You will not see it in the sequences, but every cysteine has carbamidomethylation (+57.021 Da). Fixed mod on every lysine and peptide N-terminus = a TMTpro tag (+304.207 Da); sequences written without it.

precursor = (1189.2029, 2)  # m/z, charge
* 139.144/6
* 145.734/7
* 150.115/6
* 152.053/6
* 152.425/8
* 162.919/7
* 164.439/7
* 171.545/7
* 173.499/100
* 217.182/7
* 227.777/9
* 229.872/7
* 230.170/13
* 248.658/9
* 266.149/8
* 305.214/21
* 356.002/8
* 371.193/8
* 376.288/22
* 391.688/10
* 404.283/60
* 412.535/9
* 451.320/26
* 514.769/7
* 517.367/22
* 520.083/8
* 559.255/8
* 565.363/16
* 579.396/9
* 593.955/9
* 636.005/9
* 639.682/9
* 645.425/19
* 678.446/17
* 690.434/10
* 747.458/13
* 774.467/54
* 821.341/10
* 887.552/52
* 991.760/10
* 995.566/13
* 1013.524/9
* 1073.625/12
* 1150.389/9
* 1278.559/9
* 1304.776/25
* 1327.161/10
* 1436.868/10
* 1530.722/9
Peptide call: VIQEIWPVLSETLNK (99%)
Monoisotopic mass: 2376.3914 Da
Mass error: -0.1 ppm
Intensity explained: 48%
From protein: Transportin 3 (Tnpo3, D4AAM0)
Location: 637-651
Taxon: Rattus norvegicus
Neutral mass: 2376.391 Da
Assigned peaks:
451.320  y1
565.363  y2
678.446  y3
995.566  y6
1304.776  y9
404.283  b1
517.367  b2
645.425  b3
774.467  b4
887.552  b5
1073.625  b6
376.288  a1
371.193  int(IQE)
305.214  tag ion

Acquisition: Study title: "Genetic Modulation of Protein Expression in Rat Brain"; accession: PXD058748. The sample analysed here came from Rattus norvegicus. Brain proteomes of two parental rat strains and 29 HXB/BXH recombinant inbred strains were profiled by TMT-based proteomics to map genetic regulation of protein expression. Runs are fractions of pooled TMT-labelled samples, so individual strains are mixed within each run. Conditions of this sample: material: whole brain. Digestion enzyme: trypsin. Note that the data were acquired on Orbitrap Fusion with HCD fragmentation.